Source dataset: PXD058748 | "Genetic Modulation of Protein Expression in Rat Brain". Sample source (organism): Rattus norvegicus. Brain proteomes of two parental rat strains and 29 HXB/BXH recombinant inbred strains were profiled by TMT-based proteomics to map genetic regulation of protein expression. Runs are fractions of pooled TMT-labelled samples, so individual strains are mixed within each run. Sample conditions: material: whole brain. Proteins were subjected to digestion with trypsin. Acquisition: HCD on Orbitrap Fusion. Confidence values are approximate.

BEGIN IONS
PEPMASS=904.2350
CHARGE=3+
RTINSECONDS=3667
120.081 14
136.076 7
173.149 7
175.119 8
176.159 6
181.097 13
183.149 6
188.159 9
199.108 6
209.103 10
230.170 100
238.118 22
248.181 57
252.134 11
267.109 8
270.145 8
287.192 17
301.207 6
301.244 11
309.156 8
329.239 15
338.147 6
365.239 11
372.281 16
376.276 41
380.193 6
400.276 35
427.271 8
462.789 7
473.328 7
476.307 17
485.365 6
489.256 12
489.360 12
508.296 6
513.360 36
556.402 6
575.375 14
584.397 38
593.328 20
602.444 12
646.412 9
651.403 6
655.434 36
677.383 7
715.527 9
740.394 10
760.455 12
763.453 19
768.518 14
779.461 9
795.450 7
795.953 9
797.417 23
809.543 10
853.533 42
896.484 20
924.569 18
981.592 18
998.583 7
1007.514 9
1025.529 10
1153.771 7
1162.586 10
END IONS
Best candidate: [TMT6plex]-VFVANPNK[TMT6plex]TQPILDILLK[TMT6plex] (prob. 99%)
Chemical formula: C119[13C]12H219N26[15N]3O31
Theoretical neutral mass: 2709.6765 Da
Error: +2.4 ppm
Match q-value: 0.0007
Source protein: Calcium binding protein 39 (Cab39, A0A0G2JZH0)
Measured neutral mass: 2709.683 Da
Residues the ladder does not order: P6-Q10, P11-D14
Assignments: F immonium (120.081) | tag ion (230.170) | a1 (301.244) | b1 (329.239) | y1 (376.276) | b2 (476.307) | y2 (489.360) | b3 (575.375) | y3 (602.444) | b4 (646.412) | y4 (715.527) | b5 (760.455) | b10++ (779.461) | b14++ (998.583) | y8 (1153.771)